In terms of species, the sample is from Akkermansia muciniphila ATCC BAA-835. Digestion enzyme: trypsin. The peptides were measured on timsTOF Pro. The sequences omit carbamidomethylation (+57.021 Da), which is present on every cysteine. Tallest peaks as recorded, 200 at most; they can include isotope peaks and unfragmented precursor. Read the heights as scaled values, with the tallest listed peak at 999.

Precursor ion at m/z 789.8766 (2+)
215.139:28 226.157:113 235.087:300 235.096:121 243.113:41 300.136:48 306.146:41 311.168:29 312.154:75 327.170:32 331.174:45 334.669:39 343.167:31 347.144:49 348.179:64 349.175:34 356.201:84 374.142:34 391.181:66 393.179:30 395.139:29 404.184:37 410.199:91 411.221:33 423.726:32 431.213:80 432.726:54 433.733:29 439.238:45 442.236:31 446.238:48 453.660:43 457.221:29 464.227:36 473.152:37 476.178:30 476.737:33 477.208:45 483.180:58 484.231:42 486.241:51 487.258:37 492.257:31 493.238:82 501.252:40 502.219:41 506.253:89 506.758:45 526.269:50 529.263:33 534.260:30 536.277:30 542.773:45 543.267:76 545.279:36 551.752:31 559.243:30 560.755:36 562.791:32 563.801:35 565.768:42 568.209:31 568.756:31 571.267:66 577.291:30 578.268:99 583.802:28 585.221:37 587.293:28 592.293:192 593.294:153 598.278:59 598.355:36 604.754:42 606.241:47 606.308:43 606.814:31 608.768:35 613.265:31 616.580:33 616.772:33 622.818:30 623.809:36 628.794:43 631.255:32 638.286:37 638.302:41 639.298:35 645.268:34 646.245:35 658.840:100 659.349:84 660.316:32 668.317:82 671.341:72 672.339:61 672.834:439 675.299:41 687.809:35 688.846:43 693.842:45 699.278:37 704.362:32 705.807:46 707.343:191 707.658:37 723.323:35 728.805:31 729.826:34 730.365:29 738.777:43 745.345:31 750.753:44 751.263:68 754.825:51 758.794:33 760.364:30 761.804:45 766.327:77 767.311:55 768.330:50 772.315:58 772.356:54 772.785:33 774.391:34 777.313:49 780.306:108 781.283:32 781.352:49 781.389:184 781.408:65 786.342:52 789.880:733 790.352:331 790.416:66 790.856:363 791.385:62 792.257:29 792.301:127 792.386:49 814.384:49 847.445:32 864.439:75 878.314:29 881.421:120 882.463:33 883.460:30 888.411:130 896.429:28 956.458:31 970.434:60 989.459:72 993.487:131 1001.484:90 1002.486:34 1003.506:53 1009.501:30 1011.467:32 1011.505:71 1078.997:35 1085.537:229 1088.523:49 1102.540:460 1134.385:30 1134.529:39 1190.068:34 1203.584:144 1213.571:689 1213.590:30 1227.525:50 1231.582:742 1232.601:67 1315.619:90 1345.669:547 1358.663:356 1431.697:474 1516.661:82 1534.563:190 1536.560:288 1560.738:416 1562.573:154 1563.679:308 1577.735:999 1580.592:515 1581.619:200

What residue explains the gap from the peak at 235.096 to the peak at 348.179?
It works out to 113.083, which fits leucine or isoleucine (L/I) (residue mass 113.084).

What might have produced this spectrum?
- GYPKPETDITELSE, 99%

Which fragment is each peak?
235.10 y2, 300.14 b3-H2O, 348.18 y3, 431.21 int. TDIT, 446.24 b4, 501.25 b9++, 526.27 b5-NH3, 542.77 b10-H2O++, 543.27 b10-NH3++, 578.27 y5, 672.83 b12++, 707.34 b13-H2O++, 781.35 p-NH3++, 789.88 p++, 888.41 b8, 1001.48 b9, 1002.49 b9 isotope, 1102.54 b10, 1203.58 a11, 1213.57 b11-H2O, 1231.58 b11, 1358.66 y12, 1431.70 b13

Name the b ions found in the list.
b4, b8, b9, b10, b11, b12 and b13.

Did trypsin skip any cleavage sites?
Count: 0.

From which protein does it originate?
Peptidase M60 domain-containing protein (Amuc_0627, B2UPI7), residues 493 to 506.